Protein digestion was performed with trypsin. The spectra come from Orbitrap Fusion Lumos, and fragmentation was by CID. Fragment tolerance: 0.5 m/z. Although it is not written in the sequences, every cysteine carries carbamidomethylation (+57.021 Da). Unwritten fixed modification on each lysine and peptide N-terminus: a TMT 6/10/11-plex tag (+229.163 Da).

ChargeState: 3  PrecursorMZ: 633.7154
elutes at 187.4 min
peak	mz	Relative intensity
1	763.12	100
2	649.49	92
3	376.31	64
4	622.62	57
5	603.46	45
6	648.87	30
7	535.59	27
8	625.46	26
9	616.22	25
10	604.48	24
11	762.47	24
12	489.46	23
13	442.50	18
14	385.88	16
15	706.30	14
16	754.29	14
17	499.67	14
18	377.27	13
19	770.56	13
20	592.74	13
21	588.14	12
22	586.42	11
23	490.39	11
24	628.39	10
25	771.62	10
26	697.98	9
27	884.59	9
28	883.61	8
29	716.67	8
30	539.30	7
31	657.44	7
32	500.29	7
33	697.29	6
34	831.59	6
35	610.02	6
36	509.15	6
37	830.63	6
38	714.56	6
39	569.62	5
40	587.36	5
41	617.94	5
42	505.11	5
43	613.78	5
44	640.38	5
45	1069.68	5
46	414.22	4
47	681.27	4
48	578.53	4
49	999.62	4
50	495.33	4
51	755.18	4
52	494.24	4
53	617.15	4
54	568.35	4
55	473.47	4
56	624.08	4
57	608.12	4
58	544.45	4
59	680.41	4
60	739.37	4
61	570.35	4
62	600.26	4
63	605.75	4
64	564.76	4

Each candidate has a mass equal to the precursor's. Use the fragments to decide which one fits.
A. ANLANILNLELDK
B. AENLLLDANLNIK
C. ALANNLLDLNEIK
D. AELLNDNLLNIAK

Candidate B.

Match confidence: 99%
Matched peaks:
- y1, 376.31
- y2, 489.46
- y3, 603.46
- y4, 716.67
- y5, 830.63
- b3, 544.45
- b4, 657.44
- b5, 770.56
- b6, 883.61
- b6++, 442.50
- b8, 1069.68
- b8++, 535.59
- b9++, 592.74
- b10++, 648.87
- b11++, 706.30
- b12++, 762.47
- y3-NH3, 586.42
- y6-NH3, 884.59
- y1 iso1, 377.27
- y3-NH3 iso1, 587.36